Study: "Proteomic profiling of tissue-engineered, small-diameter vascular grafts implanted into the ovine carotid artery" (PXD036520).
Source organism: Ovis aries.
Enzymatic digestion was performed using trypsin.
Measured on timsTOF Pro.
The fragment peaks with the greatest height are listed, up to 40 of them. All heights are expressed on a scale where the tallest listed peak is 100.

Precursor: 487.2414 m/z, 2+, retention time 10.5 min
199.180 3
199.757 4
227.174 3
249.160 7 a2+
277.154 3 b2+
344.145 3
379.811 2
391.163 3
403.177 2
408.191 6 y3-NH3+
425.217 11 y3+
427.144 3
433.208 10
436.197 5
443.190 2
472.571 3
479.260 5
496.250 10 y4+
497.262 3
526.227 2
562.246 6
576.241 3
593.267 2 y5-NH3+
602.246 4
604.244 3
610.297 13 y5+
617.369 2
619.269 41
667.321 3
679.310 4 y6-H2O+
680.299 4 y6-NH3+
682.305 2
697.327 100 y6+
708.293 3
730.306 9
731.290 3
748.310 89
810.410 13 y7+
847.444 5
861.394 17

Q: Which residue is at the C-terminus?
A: R, arginine.

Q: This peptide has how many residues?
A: The peptide has 8 residues.

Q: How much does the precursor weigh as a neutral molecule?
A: Neutral mass: 972.468 Da; formula: (m/z − 1.00728) × 2.

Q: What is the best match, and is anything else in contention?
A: YLSNAYSR
Probability: 99%
Other contenders: nothing close
Likely interfering peptide: LLEGEEER/2 at m/z 487.74, with 227.17 [b2+], 562.25 [y4+], 619.27 [y5+], 748.31 [y6+], 861.39 [y7+]